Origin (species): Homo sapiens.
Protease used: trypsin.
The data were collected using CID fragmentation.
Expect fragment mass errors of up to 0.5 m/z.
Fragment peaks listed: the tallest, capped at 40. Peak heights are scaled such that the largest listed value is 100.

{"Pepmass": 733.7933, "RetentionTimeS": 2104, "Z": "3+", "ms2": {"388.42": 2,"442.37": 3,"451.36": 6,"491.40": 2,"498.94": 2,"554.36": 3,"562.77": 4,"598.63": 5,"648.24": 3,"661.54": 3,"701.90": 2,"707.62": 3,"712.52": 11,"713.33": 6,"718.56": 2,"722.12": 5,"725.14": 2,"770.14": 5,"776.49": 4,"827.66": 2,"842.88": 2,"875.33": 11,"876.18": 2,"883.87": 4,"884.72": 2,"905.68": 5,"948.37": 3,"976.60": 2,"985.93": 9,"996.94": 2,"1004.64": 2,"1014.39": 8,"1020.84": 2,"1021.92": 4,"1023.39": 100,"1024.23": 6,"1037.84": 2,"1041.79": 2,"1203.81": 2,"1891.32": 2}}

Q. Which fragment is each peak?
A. 451.36 (y1 +K(tmtpro)); 883.87 (y2 +K(tmtpro)); 442.37 (y2^2); 498.94 (y3^2 +L); 598.63 (y5^2 +AQ); 648.24 (y6^2 +V); 712.52 (y7^2 +E); 770.14 (y8^2 +D); 661.54 (b3 +LK(tmtpro)D); 776.49 (b4 +D); 905.68 (b5 +E); 1004.64 (b6 +V); 1203.81 (b8 +AQ); 875.33 (b10^2 +LK(tmtpro)); 884.72 (y2 iso1)

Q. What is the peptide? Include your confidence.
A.
1. LK(tmtpro)DDEVAQLK(tmtpro)K(tmtpro), probability 99%